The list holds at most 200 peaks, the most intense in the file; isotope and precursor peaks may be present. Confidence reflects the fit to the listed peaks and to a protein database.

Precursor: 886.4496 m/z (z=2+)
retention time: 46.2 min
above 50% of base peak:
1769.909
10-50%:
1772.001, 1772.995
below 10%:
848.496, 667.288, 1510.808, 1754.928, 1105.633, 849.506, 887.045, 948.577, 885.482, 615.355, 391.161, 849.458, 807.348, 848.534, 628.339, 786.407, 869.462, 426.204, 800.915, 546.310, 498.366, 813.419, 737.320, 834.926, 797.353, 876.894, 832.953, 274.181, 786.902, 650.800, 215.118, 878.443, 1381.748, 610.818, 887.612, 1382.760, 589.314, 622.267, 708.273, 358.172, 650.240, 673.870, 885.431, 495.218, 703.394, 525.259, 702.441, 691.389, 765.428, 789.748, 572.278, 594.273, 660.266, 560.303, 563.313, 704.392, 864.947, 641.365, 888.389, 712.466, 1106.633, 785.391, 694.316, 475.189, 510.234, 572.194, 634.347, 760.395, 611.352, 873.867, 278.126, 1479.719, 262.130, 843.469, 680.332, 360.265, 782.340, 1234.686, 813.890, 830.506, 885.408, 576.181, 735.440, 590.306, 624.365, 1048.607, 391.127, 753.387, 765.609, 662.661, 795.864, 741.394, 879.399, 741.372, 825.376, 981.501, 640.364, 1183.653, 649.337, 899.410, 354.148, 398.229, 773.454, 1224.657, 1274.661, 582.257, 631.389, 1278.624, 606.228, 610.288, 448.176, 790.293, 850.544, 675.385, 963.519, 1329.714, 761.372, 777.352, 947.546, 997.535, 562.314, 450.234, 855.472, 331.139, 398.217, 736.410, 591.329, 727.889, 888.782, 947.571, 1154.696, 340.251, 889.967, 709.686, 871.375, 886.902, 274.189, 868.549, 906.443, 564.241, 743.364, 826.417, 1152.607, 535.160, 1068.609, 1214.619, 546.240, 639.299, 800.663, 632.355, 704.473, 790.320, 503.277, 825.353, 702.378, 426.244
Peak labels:
- 848.496: y7
- 667.288: b5
- 1510.808: y13
- 1105.633: y10
- 849.506: y7 M+1
- 391.161: b3
- 807.348: b7-H2O
- 813.419: b14++
- 797.353: a7
- 1381.748: y12
- 1382.760: y12 M+1
- 650.240: b5-NH3
- 691.389: y12++
- 1106.633: y10 M+1
- 1234.686: y11
- 1048.607: y9
- 1278.624: b11
- 761.372: b13-NH3++
- 947.571: y8
- 825.353: b7
Possible identities:
1. FNEFEGTVPKELFSK, probability 0.90
Modified residues: none
Mass error: +1.0 ppm
Intensity explained: 13%
Cleavages seen: 9 of 14
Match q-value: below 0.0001
Precursor neutral mass: 1770.885 Da
Order not fixed by the main ion series: F1-N2, P9-E11, L12-S14

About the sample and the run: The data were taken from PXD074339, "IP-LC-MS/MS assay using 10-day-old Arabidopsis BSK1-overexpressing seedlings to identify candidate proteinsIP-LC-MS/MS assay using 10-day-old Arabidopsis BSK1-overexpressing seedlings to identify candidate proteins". The material is from Arabidopsis thaliana. Sample details: material: seedlings; time: 10 days; extract: anti-GFP immunoprecipitation. Protease used: trypsin. Run on timsTOF Pro, fragmented with CID.